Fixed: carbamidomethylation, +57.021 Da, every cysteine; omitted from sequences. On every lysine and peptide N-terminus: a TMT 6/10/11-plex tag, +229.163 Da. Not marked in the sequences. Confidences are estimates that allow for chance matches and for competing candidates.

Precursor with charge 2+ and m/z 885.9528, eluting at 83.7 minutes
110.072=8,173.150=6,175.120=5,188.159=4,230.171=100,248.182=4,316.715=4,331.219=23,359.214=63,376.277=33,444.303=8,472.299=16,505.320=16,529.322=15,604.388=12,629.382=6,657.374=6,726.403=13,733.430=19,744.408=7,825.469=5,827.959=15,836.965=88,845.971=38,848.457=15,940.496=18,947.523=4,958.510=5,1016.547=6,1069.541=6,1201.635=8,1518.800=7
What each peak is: 230.171: whole tag, 836.965: parent-H3PO4^2+, 359.214: b1, 376.277: y1, 331.219: a1, 733.430: y4, 940.496: b7-H3PO4, 472.299: b2, 505.320: y2, 848.457: y5, 529.322: b3, 726.403: b5-H3PO4, 604.388: y3, 444.303: a2, 1201.635: y9-H3PO4, 1069.541: b8-H3PO4, 1016.547: y7-H3PO4, 657.374: b4, 629.382: a4, 825.469: b6-H3PO4, 947.523: y6
Match: EIGQS[+79.9663]VDEVEK
Assignment confidence: 99%
Chemical formula: C67[13C]8H126N15[15N]2O29P | Error: +3.2 ppm | Matched intensity: 82% | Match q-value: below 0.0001 | Protein: Spectrin beta chain, non-erythrocytic 1 (Sptbn1, Q62261) | Taxon: Mus musculus | Precursor neutral mass: 1769.891 Da | Stretches of unproven order: none

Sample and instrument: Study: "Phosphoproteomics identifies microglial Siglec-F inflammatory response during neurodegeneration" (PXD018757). The sample originates from Mus musculus. Recorded for this sample: method: TMT labelled, phosphopeptide enrichment, LC-MS/MS. Proteolysis was carried out with trypsin. Frag. method: HCD.